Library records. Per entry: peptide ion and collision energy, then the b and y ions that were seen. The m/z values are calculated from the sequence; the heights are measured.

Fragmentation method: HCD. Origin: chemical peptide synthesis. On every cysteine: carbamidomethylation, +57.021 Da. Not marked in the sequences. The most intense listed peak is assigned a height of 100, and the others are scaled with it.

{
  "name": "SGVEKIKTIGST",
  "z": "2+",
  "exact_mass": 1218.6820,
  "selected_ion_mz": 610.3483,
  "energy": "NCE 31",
  "mz": [120.066, 145.061, 207.098, 244.129, 373.172, 377.203, 478.251, 478.792, 488.787, 550.819, 566.832, 606.346, 614.351, 719.430, 843.493, 847.525, 956.578, 976.567],
  "rel": [100, 23, 28, 93, 36, 20, 22, 22, 19, 44, 22, 63, 51, 57, 32, 70, 33, 73],
  "label": ["y1+", "b2+", "y2+", "b3+", "b4+", "y4+", "y5+", "b9++", "y9++", "b11++", "y11++", "y6+", "b6+", "y7+", "b8+", "y8+", "b9+", "y9+"]
}

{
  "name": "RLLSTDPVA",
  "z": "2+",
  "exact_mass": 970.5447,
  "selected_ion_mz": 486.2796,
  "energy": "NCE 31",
  "mz": [189.123, 270.192, 286.176, 343.695, 383.277, 392.222, 470.309, 571.356, 686.383, 783.436, 882.504],
  "rel": [2, 1, 5, 2, 3, 12, 3, 6, 100, 26, 3],
  "label": ["y2+", "b2+", "y3+", "b6++", "b3+", "b7++", "b4+", "b5+", "b6+", "b7+", "b8+"]
}

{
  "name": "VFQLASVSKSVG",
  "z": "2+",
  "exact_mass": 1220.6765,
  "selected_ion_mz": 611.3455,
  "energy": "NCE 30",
  "mz": [175.108, 247.144, 262.140, 367.706, 375.203, 390.235, 477.267, 480.779, 488.287, 524.295, 559.324, 561.811, 576.335, 646.356, 663.367, 734.404, 745.424, 832.456, 847.488, 960.551, 975.547, 1047.583, 1122.615],
  "rel": [12, 54, 3, 2, 100, 18, 42, 3, 23, 7, 14, 3, 16, 7, 53, 68, 2, 35, 43, 3, 16, 23, 3],
  "label": ["y2+", "b2+", "y3+", "y8++", "b3+", "y4+", "y5+", "b9++", "b4+", "b10++", "b5+", "y11++", "y6+", "b6+", "y7+", "y8+", "b7+", "b8+", "y9+", "b9+", "y10+", "b10+", "y11+"]
}

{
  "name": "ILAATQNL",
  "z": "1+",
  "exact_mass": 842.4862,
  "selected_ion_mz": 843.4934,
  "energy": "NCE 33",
  "mz": [132.102, 227.175, 246.145, 298.213, 369.250, 374.203, 470.297, 475.251, 546.288, 598.356, 617.325, 712.399, 730.409],
  "rel": [9, 76, 31, 100, 27, 25, 15, 16, 4, 10, 3, 6, 2],
  "label": ["y1+", "b2+", "y2+", "b3+", "b4+", "y3+", "b5+", "y4+", "y5+", "b6+", "y6+", "b7+", "y7+"]
}

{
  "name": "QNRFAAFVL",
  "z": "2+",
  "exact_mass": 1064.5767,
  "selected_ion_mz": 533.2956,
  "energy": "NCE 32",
  "mz": [132.102, 231.170, 309.161, 344.680, 399.210, 418.214, 617.315, 688.353, 835.421, 934.489],
  "rel": [15, 24, 4, 6, 3, 5, 8, 57, 100, 16],
  "label": ["y1+", "y2+", "b5++", "b6++", "b3+", "b7++", "b5+", "b6+", "b7+", "b8+"]
}

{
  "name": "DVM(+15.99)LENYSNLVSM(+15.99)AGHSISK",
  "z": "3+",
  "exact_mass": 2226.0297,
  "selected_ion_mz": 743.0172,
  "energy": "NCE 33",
  "mz": [147.113, 215.103, 234.145, 362.138, 434.261, 467.227, 475.222, 571.320, 628.341, 630.324, 673.840, 699.378, 755.372, 812.393, 846.414, 876.915, 881.371, 933.446, 1032.514, 1145.598, 1259.641, 1346.673],
  "rel": [15, 36, 19, 75, 18, 5, 10, 10, 19, 3, 6, 24, 6, 13, 10, 14, 4, 100, 39, 11, 12, 13],
  "label": ["y1+", "b2+", "y2+", "b3+", "y4+", "y9++", "b4+", "y5+", "y6+", "y12++", "y13++", "y7+", "y14++", "y15++", "y8+", "y16++", "b7+", "y9+", "y10+", "y11+", "y12+", "y13+"]
}

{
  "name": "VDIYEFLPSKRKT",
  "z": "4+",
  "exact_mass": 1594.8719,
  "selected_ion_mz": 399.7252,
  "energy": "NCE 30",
  "mz": [120.066, 215.103, 239.485, 248.160, 310.198, 328.187, 358.724, 404.262, 415.266, 488.801, 491.250, 532.357, 553.322, 619.389, 620.293, 634.854, 716.441, 829.525, 976.594],
  "rel": [1, 9, 2, 1, 4, 16, 100, 2, 14, 6, 3, 7, 3, 25, 3, 8, 32, 2, 1],
  "label": ["y1+", "b2+", "y6+++", "y2+", "y5++", "b3+", "y6++", "y3+", "y7++", "y8++", "b4+", "y4+", "y9++", "y5+", "b5+", "y10++", "y6+", "y7+", "y8+"]
}

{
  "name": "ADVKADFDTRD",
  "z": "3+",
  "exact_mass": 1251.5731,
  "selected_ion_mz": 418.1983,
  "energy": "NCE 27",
  "mz": [134.045, 187.071, 253.614, 286.140, 290.146, 300.653, 327.148, 391.194, 414.235, 484.228, 506.221, 533.762, 591.275, 600.299, 653.289, 747.367, 768.316, 839.353, 967.448],
  "rel": [6, 25, 2, 1, 4, 2, 4, 100, 18, 75, 51, 55, 55, 22, 22, 2, 24, 67, 7],
  "label": ["y1+", "b2+", "y4++", "b3+", "y2+", "b6++", "y5++", "y3+", "b4+", "y8++", "y4+", "y9++", "y10++", "b6+", "y5+", "b7+", "y6+", "y7+", "y8+"]
}

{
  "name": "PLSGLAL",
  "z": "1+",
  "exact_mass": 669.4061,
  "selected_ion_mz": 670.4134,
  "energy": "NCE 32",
  "mz": [132.102, 203.139, 211.144, 298.176, 316.223, 355.198, 373.245, 460.277, 468.282, 539.319, 573.361],
  "rel": [5, 18, 57, 57, 3, 100, 3, 12, 76, 56, 4],
  "label": ["y1+", "y2+", "b2+", "b3+", "y3+", "b4+", "y4+", "y5+", "b5+", "b6+", "y6+"]
}

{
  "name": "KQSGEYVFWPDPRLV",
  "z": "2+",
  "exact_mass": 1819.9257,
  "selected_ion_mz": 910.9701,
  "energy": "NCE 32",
  "mz": [257.161, 344.193, 484.324, 530.257, 693.320, 696.404, 792.389, 882.483, 939.457, 1029.552, 1125.536, 1128.620, 1291.683, 1337.616, 1477.747, 1564.779],
  "rel": [2, 1, 100, 2, 3, 5, 5, 4, 5, 6, 5, 3, 2, 10, 1, 4],
  "label": ["b2+", "b3+", "y4+", "b5+", "b6+", "y6+", "b7+", "y7+", "b8+", "y8+", "b9+", "y9+", "y10+", "b11+", "y12+", "y13+"]
}

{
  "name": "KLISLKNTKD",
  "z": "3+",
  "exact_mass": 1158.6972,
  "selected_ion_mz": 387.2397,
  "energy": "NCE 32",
  "mz": [134.045, 242.186, 262.140, 303.166, 355.270, 363.187, 403.224, 442.302, 459.766, 477.230, 516.308, 555.386, 605.325, 718.409, 805.441],
  "rel": [70, 20, 65, 15, 15, 30, 25, 35, 15, 85, 15, 20, 45, 20, 100],
  "label": ["y1+", "b2+", "y2+", "y5++", "b3+", "y3+", "y7++", "b4+", "y8++", "y4+", "y9++", "b5+", "y5+", "y6+", "y7+"]
}

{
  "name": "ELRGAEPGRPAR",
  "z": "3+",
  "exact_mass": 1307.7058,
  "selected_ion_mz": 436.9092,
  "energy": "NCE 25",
  "mz": [175.119, 327.196, 343.209, 391.717, 399.235, 427.236, 455.746, 483.759, 527.294, 567.804, 656.336],
  "rel": [3, 100, 6, 1, 2, 2, 12, 6, 4, 5, 49],
  "label": ["y1+", "y6++", "y3+", "y7++", "b3+", "y8++", "y9++", "b9++", "b5+", "b11++", "b6+"]
}